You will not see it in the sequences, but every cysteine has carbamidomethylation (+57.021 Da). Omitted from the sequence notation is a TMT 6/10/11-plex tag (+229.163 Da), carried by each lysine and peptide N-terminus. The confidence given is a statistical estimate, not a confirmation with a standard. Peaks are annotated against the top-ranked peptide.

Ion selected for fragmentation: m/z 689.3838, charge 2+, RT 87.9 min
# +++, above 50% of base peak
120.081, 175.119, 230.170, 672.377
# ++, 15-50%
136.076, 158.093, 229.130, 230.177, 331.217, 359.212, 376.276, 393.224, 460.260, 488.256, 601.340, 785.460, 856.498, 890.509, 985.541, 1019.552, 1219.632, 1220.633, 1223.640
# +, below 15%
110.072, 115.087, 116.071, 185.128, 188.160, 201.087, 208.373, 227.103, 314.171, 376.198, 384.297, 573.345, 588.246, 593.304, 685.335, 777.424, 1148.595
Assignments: 175.12 is y1, 393.22 is y3, 593.30 is y5, 777.42 is y7, 890.51 is y8, 1019.55 is y9, 359.21 is b1, 488.26 is b2, 601.34 is b3, 672.38 is b4, 785.46 is b5, 856.50 is b6, 985.54 is b7, 158.09 is y1-17, 229.13 is y2-17, 376.20 is y3-17, 331.22 is a1, 460.26 is a2, 573.35 is a3, 185.13 is int(LA), 201.09 is int(AE), 314.17 is int(Q(+0.98)LA), 120.08 is imm(F), 230.17 is tag ion
Proposed sequence: EQ(+0.98)LAIAEFAR
Certainty: secure
Share of listed intensity explained: 74%; Bond coverage: 8 of 9; Measured neutral mass: 1376.753 Da; Stretches of unproven order: F8-A9

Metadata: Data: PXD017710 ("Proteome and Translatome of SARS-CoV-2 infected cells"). The sample originates from Homo sapiens. Sample conditions: run type: fraction series; material: cells; fraction: 2. Protein cleavage by trypsin. Fragmentation was carried out by HCD, with Q Exactive HF as the instrument.